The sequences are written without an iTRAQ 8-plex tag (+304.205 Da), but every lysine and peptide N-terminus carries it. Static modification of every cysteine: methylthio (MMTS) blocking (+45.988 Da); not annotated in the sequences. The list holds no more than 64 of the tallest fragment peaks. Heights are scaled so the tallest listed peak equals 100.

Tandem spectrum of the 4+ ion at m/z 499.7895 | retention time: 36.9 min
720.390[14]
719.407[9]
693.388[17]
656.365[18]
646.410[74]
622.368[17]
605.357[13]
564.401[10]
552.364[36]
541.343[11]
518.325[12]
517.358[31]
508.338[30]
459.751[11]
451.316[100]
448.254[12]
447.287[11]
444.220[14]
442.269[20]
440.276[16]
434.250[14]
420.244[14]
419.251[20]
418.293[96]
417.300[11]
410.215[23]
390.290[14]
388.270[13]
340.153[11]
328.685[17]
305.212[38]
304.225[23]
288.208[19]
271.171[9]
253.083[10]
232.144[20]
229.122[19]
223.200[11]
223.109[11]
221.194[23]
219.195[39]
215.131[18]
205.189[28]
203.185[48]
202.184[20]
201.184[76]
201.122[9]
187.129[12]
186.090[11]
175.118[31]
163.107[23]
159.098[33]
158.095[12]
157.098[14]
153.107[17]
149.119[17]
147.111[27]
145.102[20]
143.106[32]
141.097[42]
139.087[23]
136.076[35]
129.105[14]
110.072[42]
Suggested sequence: HVDYVADQIVTK
Certainty: 99%
Mods: only the fixed ones; Formula: C76[13C]14H146N22[15N]2O26; Intensity explained: 23%; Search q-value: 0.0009; Protein: DNA topoisomerase 2-alpha (TOP2A, P11388); Protein positions: 325-336; Residues the ladder does not order: A6-V10
Fragment assignments: 451.316 = y1 | 552.364 = y2 | 442.269 = b1 | 541.343 = b2 | 271.171 = b2²⁺ | 656.365 = b3 | 328.685 = b3²⁺ | 410.215 = b4²⁺ | 459.751 = b5²⁺ | 110.072 = imm H | 136.076 = imm Y | 305.212 = tag ion

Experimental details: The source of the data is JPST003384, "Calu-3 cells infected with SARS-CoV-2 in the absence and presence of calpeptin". The sample was prepared from Homo sapiens. The sample: strain: Calu-3; material: cells. Proteins were proteolysed with trypsin. The spectra were recorded on TripleTOF 5600.